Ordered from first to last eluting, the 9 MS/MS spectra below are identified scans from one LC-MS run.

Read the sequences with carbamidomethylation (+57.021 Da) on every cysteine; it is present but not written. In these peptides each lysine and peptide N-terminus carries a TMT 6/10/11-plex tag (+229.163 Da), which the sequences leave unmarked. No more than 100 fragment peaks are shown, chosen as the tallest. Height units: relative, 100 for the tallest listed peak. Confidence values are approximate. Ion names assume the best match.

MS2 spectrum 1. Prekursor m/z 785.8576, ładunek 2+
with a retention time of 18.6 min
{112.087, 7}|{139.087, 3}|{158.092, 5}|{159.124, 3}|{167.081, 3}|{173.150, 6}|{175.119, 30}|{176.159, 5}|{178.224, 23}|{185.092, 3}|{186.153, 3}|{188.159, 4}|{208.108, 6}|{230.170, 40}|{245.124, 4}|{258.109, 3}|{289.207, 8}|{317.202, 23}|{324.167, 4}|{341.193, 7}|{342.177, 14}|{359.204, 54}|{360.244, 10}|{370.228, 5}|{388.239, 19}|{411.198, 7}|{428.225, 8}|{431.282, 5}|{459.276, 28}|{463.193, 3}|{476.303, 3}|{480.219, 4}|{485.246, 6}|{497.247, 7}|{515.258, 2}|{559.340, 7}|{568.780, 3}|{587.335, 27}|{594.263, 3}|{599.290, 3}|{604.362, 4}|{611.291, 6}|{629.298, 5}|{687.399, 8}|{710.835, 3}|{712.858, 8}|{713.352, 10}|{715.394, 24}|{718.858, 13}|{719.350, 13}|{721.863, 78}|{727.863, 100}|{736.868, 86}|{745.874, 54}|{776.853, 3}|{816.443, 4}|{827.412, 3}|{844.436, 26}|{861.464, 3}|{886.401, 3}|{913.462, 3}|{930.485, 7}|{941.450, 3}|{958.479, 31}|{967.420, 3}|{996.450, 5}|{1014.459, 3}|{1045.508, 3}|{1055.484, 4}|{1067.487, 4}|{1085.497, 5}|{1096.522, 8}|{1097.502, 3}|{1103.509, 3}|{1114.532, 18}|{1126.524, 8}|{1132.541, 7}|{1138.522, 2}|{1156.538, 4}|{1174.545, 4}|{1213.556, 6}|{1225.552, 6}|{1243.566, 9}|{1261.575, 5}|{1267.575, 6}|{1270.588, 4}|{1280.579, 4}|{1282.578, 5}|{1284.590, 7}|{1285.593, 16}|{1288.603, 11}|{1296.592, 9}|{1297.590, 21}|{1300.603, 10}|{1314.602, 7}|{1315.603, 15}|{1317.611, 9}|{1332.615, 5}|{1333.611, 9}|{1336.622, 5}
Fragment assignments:
- 112.087: R-NH3 immonium
- 158.092: y1-NH3+
- 167.081: internal-PS-H2O
- 175.119: y1+
- 185.092: internal-PS
- 230.170: intact tag
- 245.124: y2-NH3+
- 258.109: internal-QE
- 289.207: a1+
- 317.202: b1+
- 341.193: y3-H2O+
- 342.177: y3-NH3+
- 359.204: y3+
- 360.244: a2+
- 370.228: b2-H2O+
- 388.239: b2+
- 428.225: y4-H3PO4+
- 431.282: a3+
- 459.276: b3+
- 515.258: y5-H3PO4+
- 559.340: a4+
- 587.335: b4+
- 629.298: y6-H3PO4+
- 687.399: a5+
- 715.394: b5+
- 736.868: precursor-H3PO4++
- 776.853: precursor-H2O++
- 816.443: a6+
- 827.412: b6-NH3+
- 844.436: b6+
- 886.401: y8-H3PO4+
- 930.485: a7+
- 941.450: b7-NH3+
- 958.479: b7+
- 1014.459: y9-H3PO4+
- 1045.508: b8+
- 1085.497: y10-H3PO4+
- 1114.532: b9-H3PO4+
- 1156.538: y11-H3PO4+
Proposed peptide: SAAQQENSS[Phospho]PSR (99%)
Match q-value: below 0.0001

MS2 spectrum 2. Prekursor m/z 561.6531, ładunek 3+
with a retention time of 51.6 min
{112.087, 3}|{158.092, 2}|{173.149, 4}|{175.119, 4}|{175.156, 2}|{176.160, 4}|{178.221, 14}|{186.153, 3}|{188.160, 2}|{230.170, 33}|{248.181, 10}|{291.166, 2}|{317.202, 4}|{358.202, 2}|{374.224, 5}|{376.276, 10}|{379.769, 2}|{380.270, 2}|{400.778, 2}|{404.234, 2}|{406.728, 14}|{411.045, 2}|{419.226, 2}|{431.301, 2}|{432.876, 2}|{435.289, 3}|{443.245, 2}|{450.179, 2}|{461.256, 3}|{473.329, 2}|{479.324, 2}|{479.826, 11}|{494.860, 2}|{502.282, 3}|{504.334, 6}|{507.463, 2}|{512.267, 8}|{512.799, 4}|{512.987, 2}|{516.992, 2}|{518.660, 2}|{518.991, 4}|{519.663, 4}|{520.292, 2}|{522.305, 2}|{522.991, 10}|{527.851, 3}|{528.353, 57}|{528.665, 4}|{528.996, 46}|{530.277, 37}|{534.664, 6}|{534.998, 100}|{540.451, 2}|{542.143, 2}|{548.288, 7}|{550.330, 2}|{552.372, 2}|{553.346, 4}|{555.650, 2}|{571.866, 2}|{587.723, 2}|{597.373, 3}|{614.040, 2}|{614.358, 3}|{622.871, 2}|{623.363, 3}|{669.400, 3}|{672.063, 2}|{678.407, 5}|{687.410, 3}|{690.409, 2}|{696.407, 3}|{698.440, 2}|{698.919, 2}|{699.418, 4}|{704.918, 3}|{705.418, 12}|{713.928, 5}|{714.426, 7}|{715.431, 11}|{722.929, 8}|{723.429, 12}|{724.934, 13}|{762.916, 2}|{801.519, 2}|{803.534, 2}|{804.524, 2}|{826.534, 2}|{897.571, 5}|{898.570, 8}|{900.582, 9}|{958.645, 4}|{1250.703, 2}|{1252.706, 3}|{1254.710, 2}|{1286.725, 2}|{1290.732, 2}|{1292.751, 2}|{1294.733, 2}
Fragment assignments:
- 230.170: intact tag
- 317.202: b1+
- 374.224: b2+
- 376.276: y1+
- 431.301: y3++
- 443.245: b3-H2O+
- 461.256: b3+
- 479.826: y4++
- 504.334: y2+
- 528.353: y5++
- 528.996: precursor-H3PO4+++
- 530.277: b4-H3PO4+
- 552.372: internal-PPK
- 555.650: precursor-H2O+++
- 958.645: y4+
Proposed peptide: SGSS[Phospho]PPKQK (95%) or SGS[Phospho]SPPKQK (5%)

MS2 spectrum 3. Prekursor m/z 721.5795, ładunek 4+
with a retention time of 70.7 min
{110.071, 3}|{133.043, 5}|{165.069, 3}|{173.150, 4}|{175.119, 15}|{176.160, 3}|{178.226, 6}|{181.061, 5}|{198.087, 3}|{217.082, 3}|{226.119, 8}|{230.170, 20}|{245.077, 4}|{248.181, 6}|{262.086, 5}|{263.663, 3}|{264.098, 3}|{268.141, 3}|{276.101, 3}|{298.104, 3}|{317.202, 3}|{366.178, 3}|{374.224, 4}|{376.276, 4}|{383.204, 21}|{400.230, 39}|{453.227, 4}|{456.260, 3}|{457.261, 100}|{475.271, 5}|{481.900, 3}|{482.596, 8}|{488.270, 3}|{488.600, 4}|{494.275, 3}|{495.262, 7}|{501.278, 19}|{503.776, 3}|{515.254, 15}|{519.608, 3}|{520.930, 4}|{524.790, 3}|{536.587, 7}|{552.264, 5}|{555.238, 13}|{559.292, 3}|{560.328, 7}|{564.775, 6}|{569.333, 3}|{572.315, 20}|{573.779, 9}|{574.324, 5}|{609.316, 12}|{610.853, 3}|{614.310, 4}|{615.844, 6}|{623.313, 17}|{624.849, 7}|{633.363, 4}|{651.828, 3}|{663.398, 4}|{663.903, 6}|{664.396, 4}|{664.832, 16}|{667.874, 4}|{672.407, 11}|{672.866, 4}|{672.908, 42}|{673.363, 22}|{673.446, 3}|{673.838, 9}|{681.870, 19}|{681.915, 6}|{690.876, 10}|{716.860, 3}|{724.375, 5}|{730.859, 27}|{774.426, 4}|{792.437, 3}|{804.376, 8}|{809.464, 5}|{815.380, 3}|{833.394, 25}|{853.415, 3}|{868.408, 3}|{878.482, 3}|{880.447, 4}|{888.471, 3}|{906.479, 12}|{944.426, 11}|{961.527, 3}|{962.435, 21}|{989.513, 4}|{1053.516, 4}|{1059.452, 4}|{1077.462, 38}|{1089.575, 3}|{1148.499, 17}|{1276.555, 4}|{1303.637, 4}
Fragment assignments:
- 133.043: C(cam) immonium
- 175.119: y1+
- 217.082: internal-DE-CO
- 226.119: internal-PQ
- 230.170: intact tag
- 245.077: internal-DE
- 262.086: internal-NM[Oxidation]
- 276.101: internal-M[Oxidation]Q
- 317.202: b1+
- 374.224: b2+
- 383.204: y3-NH3+
- 400.230: y3+
- 453.227: b6++
- 457.261: b3-H3PO4+
- 501.278: y4+
- 524.790: b9-H3PO4++
- 555.238: b3+
- 564.775: b9-H2O++
- 572.315: y5+
- 573.779: b9++
- 574.324: b10-H3PO4++
- 614.310: b10-H2O++
- 623.313: b10++
- 624.849: b11-H3PO4++
- 664.832: b11-H2O++
- 673.363: y6+
- 673.838: b11++
- 681.870: b12-H3PO4++
- 730.859: b12++
- 804.376: b13++
- 815.380: y7-H2O+
- 833.394: y7+
- 868.408: b14++
- 944.426: y8-H2O+
- 962.435: y8+
- 1059.452: y9-H2O+
- 1077.462: y9+
- 1148.499: y10+
- 1276.555: y11+
Proposed peptide: SGT[Phospho]PPRPGSVTNM[Oxidation]QADECTATPQR (98%)

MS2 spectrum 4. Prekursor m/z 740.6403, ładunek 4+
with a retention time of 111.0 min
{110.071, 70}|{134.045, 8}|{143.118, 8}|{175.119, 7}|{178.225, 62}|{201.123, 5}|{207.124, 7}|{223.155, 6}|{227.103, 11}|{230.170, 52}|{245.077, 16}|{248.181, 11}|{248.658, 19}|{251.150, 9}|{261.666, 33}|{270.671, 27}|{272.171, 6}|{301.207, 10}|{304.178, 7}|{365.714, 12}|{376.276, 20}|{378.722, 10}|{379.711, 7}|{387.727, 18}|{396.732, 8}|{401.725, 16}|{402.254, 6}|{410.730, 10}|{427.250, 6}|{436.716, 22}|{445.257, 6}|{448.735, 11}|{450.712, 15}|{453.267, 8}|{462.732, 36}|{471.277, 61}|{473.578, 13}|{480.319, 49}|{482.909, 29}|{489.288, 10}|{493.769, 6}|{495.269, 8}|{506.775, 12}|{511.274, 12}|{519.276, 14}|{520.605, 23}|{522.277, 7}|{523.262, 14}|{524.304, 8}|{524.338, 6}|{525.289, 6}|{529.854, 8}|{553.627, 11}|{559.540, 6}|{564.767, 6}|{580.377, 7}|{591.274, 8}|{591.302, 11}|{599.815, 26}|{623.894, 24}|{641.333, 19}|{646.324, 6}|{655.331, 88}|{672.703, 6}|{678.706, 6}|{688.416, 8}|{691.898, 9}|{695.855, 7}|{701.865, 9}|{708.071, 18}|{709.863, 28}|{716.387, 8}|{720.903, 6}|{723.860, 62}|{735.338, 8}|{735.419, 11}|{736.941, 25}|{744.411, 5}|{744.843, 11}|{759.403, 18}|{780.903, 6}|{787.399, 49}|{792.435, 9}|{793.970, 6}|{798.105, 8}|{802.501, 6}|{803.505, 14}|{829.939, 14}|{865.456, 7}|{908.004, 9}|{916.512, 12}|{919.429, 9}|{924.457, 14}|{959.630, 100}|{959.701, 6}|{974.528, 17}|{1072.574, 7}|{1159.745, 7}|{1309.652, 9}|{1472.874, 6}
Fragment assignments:
- 110.071: H immonium
- 230.170: intact tag
- 301.207: b1+
- 376.276: y1+
- 401.725: b6-H3PO4++
- 402.254: b2+
- 445.257: internal-PPHL
- 450.712: b6++
- 471.277: b3-H3PO4+
- 480.319: y4++
- 529.854: y5++
- 564.767: b8++
- 580.377: y6++
- 623.894: y7++
- 688.416: y8++
- 735.338: b12-H2O++
- 736.941: y9++
- 793.970: y10++
- 908.004: y13-NH3++
- 916.512: y13++
- 959.630: y4+
- 1159.745: y6+
- 1472.874: y9+
Proposed peptide: ATS[Phospho]PPHLDGTSNPESTVPEKK (98%)

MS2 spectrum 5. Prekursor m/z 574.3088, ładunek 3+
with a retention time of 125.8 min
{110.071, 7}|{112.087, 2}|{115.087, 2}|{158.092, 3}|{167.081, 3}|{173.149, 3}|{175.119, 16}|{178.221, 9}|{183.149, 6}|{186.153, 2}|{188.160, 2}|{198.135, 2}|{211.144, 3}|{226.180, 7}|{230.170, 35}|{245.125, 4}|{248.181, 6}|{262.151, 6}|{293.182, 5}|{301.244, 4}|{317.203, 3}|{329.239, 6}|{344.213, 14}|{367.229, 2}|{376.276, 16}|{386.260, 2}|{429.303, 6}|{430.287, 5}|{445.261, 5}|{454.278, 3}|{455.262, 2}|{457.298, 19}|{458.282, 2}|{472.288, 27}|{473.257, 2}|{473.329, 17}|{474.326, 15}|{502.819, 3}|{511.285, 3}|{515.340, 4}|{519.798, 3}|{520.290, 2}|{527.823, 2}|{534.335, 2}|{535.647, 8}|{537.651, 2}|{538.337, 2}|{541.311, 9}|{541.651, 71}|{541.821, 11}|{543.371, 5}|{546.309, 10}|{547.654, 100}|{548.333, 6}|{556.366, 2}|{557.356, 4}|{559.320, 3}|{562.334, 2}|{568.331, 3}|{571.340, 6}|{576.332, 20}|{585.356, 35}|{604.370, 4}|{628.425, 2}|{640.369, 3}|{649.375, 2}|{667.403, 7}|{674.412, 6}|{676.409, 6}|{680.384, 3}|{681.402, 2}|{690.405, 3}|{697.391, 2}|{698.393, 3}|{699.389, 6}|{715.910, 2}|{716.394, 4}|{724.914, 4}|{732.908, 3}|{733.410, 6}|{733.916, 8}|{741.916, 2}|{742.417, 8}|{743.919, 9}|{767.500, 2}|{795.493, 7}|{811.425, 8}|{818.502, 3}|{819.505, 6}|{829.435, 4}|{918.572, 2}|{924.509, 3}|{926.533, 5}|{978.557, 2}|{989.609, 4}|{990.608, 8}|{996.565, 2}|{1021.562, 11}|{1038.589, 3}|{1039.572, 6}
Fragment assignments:
- 112.087: R-NH3 immonium
- 158.092: y1-NH3+
- 175.119: y1+
- 230.170: intact tag
- 245.125: y2-NH3+
- 262.151: y2+
- 344.213: b1+
- 429.303: a2+
- 454.278: y4-H2O+
- 455.262: y4-NH3+
- 457.298: b2+
- 472.288: y4+
- 519.798: y9-H3PO4++
- 541.311: y5-H3PO4+
- 541.651: precursor-H3PO4+++
- 541.821: b7++
- 557.356: a3+
- 568.331: b3-NH3+
- 576.332: b8-H3PO4++
- 585.356: b3+
- 640.369: y11-H3PO4++
- 681.402: b10-H3PO4++
- 724.914: b11-H3PO4++
- 767.500: a5+
- 795.493: b5+
- 926.533: b6+
- 1038.589: y9-H3PO4+
Proposed peptide: NLQPLMRS[Phospho]PISR (99%)
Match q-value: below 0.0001

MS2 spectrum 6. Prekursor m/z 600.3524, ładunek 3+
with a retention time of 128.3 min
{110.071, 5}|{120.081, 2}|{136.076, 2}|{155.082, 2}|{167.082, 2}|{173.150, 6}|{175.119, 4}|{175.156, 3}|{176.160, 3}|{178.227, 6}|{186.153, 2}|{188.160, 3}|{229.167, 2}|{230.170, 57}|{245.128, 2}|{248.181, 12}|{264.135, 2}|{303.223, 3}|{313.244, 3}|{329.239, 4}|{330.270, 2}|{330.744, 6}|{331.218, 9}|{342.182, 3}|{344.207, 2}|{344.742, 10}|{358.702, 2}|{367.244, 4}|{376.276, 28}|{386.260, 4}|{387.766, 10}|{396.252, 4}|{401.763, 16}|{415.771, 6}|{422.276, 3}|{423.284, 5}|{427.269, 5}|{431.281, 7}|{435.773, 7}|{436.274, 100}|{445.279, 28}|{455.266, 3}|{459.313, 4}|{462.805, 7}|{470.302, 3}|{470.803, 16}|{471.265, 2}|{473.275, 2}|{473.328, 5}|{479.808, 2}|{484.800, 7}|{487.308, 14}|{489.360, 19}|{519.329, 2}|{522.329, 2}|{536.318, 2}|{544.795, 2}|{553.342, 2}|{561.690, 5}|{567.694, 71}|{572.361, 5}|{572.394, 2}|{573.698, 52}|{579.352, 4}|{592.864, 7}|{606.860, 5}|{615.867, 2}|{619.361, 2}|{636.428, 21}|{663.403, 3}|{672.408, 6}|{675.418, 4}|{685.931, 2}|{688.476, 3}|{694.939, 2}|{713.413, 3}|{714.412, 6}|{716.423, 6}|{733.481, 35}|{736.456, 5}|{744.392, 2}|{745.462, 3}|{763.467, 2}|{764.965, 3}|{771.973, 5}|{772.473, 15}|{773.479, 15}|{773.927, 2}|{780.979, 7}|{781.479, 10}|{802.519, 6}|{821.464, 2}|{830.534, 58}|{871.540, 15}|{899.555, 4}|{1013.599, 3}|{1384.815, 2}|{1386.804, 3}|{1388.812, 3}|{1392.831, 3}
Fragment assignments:
- 120.081: F immonium
- 230.170: intact tag
- 245.128: internal-PF
- 303.223: a1+
- 331.218: b1+
- 342.182: internal-PPF
- 344.742: b2++
- 367.244: y4++
- 376.276: y1+
- 401.763: b3++
- 415.771: y5++
- 436.274: b4-H3PO4++
- 455.266: internal-PPFL
- 484.800: b5-H3PO4++
- 489.360: y2+
- 567.694: precursor-H3PO4+++
- 606.860: b7-H3PO4++
- 636.428: y3+
- 663.403: b8-H3PO4++
- 685.931: y8-H3PO4++
- 688.476: b2+
- 733.481: y4+
- 802.519: b3+
- 830.534: y5+
- 871.540: b4-H3PO4+
- 899.555: y6-H3PO4+
- 1013.599: y7-H3PO4+
Proposed peptide: TKNS[Phospho]PPFLK (99%)
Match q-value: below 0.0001

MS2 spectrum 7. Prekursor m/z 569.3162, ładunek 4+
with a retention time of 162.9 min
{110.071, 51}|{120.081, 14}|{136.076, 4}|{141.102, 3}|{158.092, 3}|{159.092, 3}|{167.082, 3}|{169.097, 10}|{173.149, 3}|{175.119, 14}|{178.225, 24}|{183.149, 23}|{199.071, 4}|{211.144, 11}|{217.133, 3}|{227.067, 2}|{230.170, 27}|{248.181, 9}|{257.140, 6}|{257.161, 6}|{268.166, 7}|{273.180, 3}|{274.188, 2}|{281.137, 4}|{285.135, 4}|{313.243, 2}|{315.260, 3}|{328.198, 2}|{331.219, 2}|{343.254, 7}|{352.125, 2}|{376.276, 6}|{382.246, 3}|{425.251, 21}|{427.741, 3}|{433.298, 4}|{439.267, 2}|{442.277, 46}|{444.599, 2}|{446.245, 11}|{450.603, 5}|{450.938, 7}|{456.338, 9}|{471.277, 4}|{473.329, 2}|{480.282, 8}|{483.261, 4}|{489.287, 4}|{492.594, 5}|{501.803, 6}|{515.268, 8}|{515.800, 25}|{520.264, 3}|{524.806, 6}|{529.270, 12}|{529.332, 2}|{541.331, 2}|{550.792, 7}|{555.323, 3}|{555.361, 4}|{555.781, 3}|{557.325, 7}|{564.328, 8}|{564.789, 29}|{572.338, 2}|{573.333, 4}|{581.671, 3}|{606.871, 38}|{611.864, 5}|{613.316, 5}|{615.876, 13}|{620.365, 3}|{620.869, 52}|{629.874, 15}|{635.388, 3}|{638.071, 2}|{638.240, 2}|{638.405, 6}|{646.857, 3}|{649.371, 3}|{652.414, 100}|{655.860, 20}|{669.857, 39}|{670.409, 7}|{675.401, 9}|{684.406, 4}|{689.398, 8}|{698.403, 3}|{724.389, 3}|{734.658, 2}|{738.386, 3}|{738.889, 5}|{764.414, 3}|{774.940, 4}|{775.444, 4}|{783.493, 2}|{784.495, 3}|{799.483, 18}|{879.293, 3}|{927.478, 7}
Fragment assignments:
- 110.071: H immonium
- 120.081: F immonium
- 141.102: internal-AP-CO
- 158.092: y1-NH3+
- 169.097: internal-AP
- 175.119: y1+
- 183.149: internal-PL-CO
- 211.144: internal-PL
- 230.170: intact tag
- 257.140: internal-HF-CO
- 257.161: y2-NH3+
- 268.166: internal-PAV
- 274.188: y2+
- 285.135: internal-HF
- 328.198: y3-NH3+
- 331.219: b1+
- 425.251: y4-NH3+
- 442.277: y4+
- 446.245: b2+
- 480.282: b5-H3PO4++
- 492.594: b9+++
- 515.268: b3-H3PO4+
- 515.800: b6-H3PO4++
- 520.264: b5-H2O++
- 529.270: b5++
- 555.361: y5+
- 555.781: b6-H2O++
- 564.328: b7-H3PO4++
- 564.789: b6++
- 613.316: b7++
- 620.869: b8-H3PO4++
- 635.388: y6-NH3+
- 652.414: y6+
- 669.857: b8++
- 689.398: b9-H3PO4++
- 738.386: b9++
- 738.889: b9++ isotope
- 799.483: y7+
Proposed peptide: TDS[Phospho]SKAPLHFPIPAVR (85%) or TDSS[Phospho]KAPLHFPIPAVR (10%)
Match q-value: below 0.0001

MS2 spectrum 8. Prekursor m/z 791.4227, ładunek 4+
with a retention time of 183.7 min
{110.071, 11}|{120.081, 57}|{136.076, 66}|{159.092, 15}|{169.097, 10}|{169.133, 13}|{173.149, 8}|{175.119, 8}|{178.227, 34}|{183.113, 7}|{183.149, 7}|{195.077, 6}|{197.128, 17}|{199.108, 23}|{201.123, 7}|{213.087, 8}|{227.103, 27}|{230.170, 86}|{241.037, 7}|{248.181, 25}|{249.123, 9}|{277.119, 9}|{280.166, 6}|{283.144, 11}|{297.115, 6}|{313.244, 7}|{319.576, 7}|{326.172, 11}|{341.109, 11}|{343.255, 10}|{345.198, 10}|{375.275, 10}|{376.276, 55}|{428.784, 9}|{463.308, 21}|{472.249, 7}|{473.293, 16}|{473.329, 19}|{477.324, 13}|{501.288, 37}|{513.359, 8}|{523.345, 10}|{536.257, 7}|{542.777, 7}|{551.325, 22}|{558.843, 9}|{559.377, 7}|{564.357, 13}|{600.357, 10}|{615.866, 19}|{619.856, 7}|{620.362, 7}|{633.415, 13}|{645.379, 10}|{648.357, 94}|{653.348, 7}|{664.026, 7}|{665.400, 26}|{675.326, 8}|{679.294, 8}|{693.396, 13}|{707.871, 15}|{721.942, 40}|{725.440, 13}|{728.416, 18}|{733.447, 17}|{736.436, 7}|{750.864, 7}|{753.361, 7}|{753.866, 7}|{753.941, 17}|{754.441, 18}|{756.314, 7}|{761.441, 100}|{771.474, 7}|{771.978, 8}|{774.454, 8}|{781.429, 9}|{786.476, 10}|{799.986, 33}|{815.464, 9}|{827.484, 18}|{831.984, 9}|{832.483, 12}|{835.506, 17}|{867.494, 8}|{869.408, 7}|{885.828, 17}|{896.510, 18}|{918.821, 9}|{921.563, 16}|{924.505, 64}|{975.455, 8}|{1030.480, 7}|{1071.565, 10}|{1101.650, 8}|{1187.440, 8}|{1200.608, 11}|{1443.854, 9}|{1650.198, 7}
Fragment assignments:
- 120.081: F immonium
- 136.076: Y immonium
- 230.170: intact tag
- 345.198: b1+
- 376.276: y1+
- 473.293: a3+
- 501.288: b3+
- 620.362: a4+
- 645.379: y4-CH4SO+
- 648.357: b4+
- 721.942: y9-CH4SO++
- 733.447: a5+
- 753.941: y9++
- 754.441: y9++ isotope
- 761.441: b5+
- 799.986: y11-CH4SO++
- 831.984: y11++
- 832.483: y11++ isotope
- 896.510: a6+
- 924.505: b6+
- 1071.565: b7+
- 1200.608: b8+
Proposed peptide: DGVFLYFEDNAGVIVNNKGEM[Oxidation]K (99%)
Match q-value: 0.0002

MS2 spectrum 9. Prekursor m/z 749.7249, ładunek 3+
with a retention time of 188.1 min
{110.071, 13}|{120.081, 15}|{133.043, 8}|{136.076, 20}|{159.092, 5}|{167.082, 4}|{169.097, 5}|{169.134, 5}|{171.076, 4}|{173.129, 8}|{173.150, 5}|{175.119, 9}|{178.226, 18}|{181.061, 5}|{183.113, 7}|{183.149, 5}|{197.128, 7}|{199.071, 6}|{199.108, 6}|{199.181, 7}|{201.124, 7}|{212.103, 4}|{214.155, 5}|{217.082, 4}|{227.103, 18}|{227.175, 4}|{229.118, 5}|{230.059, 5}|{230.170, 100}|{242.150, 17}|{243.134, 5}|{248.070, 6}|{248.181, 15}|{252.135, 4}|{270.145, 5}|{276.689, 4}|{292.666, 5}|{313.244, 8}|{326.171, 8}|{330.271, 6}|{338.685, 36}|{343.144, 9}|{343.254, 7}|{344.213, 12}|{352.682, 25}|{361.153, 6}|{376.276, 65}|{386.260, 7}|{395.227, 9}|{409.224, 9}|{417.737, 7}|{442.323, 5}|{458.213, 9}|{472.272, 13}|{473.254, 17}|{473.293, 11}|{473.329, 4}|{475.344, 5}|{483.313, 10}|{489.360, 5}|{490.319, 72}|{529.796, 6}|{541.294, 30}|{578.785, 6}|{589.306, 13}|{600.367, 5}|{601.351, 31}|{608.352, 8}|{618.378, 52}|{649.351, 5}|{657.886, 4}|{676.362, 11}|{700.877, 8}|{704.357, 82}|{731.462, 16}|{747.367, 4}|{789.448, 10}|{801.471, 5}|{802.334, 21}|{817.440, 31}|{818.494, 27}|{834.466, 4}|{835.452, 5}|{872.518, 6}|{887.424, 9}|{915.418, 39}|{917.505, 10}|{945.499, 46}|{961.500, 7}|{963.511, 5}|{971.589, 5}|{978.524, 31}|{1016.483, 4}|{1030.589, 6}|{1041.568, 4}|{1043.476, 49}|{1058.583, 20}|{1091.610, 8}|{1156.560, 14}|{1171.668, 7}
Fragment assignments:
- 133.043: C(cam) immonium
- 136.076: Y immonium
- 173.129: internal-SL-CO
- 183.113: internal-SL-H2O
- 199.181: internal-LL-CO
- 201.124: internal-SL
- 214.155: internal-LQ-CO
- 227.175: internal-LL
- 230.059: internal-CS-H2O
- 230.170: intact tag
- 242.150: internal-LQ
- 248.070: internal-CS
- 343.144: internal-LCS-H2O
- 344.213: b1+
- 361.153: internal-LCS
- 376.276: y1+
- 472.272: b2+
- 473.293: y2-NH3+
- 490.319: y2+
- 541.294: b3-H3PO4+
- 600.367: y3-H2O+
- 601.351: y3-NH3+
- 618.378: y3+
- 704.357: b4-H3PO4+
- 731.462: y4+
- 801.471: y5-NH3+
- 802.334: b4+
- 817.440: b5-H3PO4+
- 818.494: y5+
- 887.424: a5+
- 915.418: b5+
- 945.499: b6-H3PO4+
- 961.500: y6-NH3+
- 978.524: y6+
- 1043.476: b6+
- 1058.583: b7-H3PO4+
- 1091.610: y7+
- 1156.560: b7+
- 1171.668: b8-H3PO4+
Proposed peptide: NQS[Phospho]YLQLLCSLQNK (99%)
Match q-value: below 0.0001

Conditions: Organism(s): Mus musculus. Sample details: strain: mouse embryonic fibroblasts; material: cells; medium: 25 mM glucose medium; extract: Fe-NTA phosphopeptide enrichment; mixed genotypes: IRE1 knockout and IRE1 knockout with IRE1-HA re-expression. Protein digestion was performed with trypsin. Tandem mass spectra were obtained on Orbitrap Fusion Lumos by means of HCD fragmentation.